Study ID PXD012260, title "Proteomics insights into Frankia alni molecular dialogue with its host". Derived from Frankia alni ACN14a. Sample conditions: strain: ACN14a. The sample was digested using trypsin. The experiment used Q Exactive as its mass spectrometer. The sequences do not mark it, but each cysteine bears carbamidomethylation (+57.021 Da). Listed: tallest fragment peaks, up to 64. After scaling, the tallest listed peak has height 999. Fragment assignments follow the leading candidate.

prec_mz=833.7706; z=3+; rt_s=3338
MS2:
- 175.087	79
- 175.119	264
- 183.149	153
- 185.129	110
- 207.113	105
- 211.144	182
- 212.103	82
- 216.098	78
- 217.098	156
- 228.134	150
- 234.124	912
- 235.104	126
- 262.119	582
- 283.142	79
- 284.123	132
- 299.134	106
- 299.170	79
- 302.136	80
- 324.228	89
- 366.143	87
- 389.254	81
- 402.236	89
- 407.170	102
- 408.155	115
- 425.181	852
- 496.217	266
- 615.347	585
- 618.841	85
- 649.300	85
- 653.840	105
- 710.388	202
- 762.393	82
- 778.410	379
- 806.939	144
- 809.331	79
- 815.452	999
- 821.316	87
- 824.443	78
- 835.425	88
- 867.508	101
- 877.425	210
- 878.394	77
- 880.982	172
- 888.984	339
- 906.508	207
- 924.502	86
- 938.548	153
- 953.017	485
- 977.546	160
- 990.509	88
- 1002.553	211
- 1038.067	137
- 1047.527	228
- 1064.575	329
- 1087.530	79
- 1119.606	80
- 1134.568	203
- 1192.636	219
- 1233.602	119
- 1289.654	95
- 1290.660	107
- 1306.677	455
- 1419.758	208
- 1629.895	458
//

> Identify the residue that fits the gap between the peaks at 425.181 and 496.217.
Spacing 71.036 -> alanine (A), residue mass 71.037.

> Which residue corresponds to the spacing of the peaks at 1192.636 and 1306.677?
They sit 114.041 apart, and that matches asparagine (N) (residue mass 114.043).

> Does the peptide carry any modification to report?
None.

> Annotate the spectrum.
815.45 → y14^2
234.12 → a2
425.18 → b3
615.35 → y5
262.12 → b2
953.02 → y17^2
1629.90 → y14
1306.68 → y11
778.41 → y6
888.98 → y15^2
1064.58 → y9
496.22 → b4
175.12 → y1
1192.64 → y10
1002.55 → y18^2
1419.76 → y12
906.51 → y7
710.39 → y12^2
211.14 → int(PL)
977.55 → y8
183.15 → int(PL-28)
228.13 → int(LN)
806.94 → y14-17^2
1038.07 → y19^2
408.16 → b3-17
1290.66 → b12-17
653.84 → y11^2
407.17 → b3-18
1289.65 → b12-18
324.23 → int(PLL)
924.50 → y16^2
389.25 → y3
1119.61 → y20^2
299.17 → y5-18^2
216.10 → int(QS)

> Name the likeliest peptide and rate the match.
NFYAVGAFPLLNQSAKYPELTR - 99%

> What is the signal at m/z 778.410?
m/z 778.410, ion y6, the last 6 residues (YPELTR), charge 1+.

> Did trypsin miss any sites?
Yes, 1: after K16.

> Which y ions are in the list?
y1, y3, y5, y6, y7, y8, y9, y10, y11, y12, y14, y15, y16, y17, y18, y19 and y20.